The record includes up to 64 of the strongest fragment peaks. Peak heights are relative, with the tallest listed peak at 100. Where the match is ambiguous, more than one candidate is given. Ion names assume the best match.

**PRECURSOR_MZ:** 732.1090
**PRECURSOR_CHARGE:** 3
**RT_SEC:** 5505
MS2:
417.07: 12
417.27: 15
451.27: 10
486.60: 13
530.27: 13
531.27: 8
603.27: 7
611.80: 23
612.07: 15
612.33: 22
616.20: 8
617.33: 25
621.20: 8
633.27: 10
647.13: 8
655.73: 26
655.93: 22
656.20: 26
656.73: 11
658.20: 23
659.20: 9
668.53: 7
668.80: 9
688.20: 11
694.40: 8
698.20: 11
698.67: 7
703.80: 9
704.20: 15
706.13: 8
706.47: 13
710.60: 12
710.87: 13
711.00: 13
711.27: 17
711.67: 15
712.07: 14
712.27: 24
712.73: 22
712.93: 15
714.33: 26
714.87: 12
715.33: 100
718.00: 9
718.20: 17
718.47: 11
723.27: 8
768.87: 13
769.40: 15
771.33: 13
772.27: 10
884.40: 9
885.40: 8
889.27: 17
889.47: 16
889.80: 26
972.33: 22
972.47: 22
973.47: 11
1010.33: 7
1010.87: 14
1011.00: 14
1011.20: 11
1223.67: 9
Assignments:
417.27: y2+
530.27: y3+
611.80: y9++
616.20: b3+
655.73: b9++
658.20: y4+
659.20: y4+ iso1
668.53: y10++
712.27: b10++
768.87: b11++
771.33: y5+
884.40: y6+
889.27: y14++ or b13++
972.33: b6+
1010.87: b14++
Match: [+304.2071]-ITPENLPQILLQLK[+114.0317]R
Estimated confidence: low, 40%
Measured neutral mass: 2193.305 Da

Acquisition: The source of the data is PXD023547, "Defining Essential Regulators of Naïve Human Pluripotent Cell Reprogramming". Sample source (organism): Homo sapiens. Experimental condition: material: pluripotent stem cell chromatin; extract: anti-PCGF3+5 chromatin immunoprecipitation (RIME). Digestion of the proteins employed trypsin. Fragmentation was carried out by CID, with Orbitrap Fusion Lumos as the instrument. MS2 resolution: low (0.5 m/z tolerance).